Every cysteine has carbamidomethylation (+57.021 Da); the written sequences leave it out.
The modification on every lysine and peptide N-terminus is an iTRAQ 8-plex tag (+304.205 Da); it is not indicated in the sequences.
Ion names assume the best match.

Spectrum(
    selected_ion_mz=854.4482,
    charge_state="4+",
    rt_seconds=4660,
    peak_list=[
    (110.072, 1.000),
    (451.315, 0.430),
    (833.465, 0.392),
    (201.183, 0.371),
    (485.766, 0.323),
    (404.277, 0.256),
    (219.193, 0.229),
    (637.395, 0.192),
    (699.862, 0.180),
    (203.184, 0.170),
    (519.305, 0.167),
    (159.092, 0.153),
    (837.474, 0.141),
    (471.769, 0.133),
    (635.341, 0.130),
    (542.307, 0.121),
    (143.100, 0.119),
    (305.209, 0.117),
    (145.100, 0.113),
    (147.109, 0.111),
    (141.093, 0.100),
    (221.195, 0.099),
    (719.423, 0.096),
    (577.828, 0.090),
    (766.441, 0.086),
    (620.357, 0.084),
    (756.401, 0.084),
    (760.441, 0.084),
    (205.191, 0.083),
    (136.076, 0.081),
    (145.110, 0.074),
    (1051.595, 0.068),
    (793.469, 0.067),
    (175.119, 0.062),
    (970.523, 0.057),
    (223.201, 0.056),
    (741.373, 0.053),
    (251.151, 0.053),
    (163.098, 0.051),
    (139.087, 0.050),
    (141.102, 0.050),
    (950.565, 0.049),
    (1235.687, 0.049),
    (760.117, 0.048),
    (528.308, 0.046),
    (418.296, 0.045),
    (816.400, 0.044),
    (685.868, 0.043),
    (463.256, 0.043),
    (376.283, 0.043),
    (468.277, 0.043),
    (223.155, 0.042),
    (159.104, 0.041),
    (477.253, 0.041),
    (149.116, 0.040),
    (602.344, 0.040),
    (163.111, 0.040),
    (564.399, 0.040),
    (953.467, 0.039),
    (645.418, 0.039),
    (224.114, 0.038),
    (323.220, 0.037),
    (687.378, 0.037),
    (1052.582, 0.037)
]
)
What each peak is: 451.315 y_1 +K, 637.395 y_2 +W, 766.441 y_3 +E, 837.474 y_4 +A, 950.565 y_5 +I, 1051.595 y_6 +T, 404.277 b_1 +V, 519.305 b_2 +D, 620.357 b_3 +T, 719.423 b_4 +V, 833.465 b_5 +N, 970.523 b_6 +H, 485.766 b_6 2+, 542.307 b_7 2+ +L, 577.828 b_8 2+ +A, 635.341 b_9 2+ +D, 699.862 b_10 2+ +E, 756.401 b_11 2+ +L, 741.373 b_18 3+, 602.344 b_3-H2O, 477.253 b_6-NH3 2+, 376.283 a_1, 223.155 int(HL-CO), 251.151 int(HL), 110.072 Imm-H, 159.092 Imm-W
Possible peptides:
  VDTVNHLADELINSGHSDAATIAEWK 99%
Modifications: only the fixed ones
Monoisotopic mass: 3413.7677 Da
Error: -1.2 ppm
Intensity explained: 60%
Cleavages seen: 18 of 25
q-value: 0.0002
Protein's organism: Homo sapiens
Precursor neutral mass: 3413.764 Da

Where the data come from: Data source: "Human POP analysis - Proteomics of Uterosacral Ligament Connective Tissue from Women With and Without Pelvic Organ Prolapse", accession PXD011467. Source organism: Homo sapiens. Cleaved with trypsin. Spectra were acquired on Q Exactive.